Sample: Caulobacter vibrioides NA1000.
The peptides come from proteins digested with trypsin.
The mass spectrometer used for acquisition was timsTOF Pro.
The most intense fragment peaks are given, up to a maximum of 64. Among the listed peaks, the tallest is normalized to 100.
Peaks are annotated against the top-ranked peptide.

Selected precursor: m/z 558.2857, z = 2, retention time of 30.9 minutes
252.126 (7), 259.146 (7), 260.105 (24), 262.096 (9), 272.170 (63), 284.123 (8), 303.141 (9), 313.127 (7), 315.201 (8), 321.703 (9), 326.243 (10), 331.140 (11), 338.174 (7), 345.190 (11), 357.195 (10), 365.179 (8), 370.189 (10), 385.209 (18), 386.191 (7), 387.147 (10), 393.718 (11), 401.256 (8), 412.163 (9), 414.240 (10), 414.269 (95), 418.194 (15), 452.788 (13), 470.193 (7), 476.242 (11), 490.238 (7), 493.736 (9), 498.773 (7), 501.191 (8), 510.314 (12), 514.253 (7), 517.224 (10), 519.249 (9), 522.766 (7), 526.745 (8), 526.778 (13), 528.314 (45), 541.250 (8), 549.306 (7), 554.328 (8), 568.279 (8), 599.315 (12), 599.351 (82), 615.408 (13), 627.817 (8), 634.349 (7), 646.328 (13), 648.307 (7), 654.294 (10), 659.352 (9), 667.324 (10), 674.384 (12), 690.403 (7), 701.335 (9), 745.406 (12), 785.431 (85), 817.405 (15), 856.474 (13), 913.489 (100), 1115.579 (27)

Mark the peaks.
913.489 -> y9+; 414.269 -> y4+; 785.431 -> y7+; 599.351 -> y6+; 528.314 -> y5+; 260.105 -> b3+; 856.474 -> y8+; 331.140 -> b4+; 517.224 -> b5+; 313.127 -> b4-H2O+; 522.766 -> y10++; 514.253 -> y10-NH3++

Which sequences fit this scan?
AMGAWANPGLK (prob. 0.99)

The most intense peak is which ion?
m/z 913.489 is y9+: the last 9 residues (GAWANPGLK), charge 1+.